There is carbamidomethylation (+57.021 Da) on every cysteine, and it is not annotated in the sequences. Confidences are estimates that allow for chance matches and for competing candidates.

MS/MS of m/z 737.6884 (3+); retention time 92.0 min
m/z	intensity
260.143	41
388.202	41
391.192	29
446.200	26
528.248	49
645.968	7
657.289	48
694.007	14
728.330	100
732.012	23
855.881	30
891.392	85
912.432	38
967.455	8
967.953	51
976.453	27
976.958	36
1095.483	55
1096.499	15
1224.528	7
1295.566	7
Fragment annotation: 391.192 -> y3, 528.248 -> y4, 657.289 -> y5, 728.330 -> y6, 891.392 -> y7, 446.200 -> y7^2, 1095.483 -> y9, 1224.528 -> y10, 1295.566 -> y11, 855.881 -> y15^2, 912.432 -> y16^2, 976.453 -> y17^2, 694.007 -> y18^3, 260.143 -> b2, 388.202 -> b3, 967.455 -> y17-18^2, 967.953 -> y17-17^2, 732.012 -> precursor-17^3, 976.958 -> y17^2 M+1
Assignment: MKQLSKAEAEGFYAEHSER (0.99)
Elemental formula: C95H147N27O32S
Mass error: +0.3 ppm
Backbone bonds with an ion: 12 of 18
Protein's organism: Pseudomonas putida

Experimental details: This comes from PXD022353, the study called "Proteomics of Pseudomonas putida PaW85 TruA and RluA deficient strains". In terms of species, the sample is from Pseudomonas putida KT2440. Sample conditions: strain: PaW85 (KT2440 isogenic); material: whole cells; genotype: wild type; medium: M9 glucose + casamino acids; time: mid-log phase. Proteins were digested with trypsin. Data were collected on LTQ Orbitrap XL.